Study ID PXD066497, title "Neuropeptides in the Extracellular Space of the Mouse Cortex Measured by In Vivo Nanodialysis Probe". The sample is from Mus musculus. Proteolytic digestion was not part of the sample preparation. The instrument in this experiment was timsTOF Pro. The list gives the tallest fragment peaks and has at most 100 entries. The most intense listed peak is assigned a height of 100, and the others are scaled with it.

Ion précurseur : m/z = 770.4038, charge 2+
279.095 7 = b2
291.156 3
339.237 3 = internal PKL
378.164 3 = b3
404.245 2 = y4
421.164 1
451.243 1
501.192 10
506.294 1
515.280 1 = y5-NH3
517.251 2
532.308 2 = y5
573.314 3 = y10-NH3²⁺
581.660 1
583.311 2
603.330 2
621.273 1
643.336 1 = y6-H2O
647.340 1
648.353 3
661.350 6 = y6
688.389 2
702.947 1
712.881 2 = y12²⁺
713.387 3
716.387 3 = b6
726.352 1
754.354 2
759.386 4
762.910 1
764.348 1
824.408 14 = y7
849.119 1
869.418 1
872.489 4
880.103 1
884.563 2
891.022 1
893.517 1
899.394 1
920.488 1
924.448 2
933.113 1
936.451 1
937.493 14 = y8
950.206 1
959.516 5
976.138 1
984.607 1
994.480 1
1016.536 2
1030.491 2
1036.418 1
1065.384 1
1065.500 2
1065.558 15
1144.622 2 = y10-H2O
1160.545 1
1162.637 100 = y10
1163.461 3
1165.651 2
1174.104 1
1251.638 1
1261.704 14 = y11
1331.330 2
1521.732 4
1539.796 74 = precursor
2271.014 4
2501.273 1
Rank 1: DYVPKLYEQLSGK [0.99]
Elemental formula: C71H110N16O22 | Share of listed intensity explained: 69% | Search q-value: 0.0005 | Protein match: Phosphatidylethanolamine-binding protein 1 (Pebp1, P70296) | Protein positions: 175-187 | Organism: Mus musculus | Neutral mass: 1538.793 Da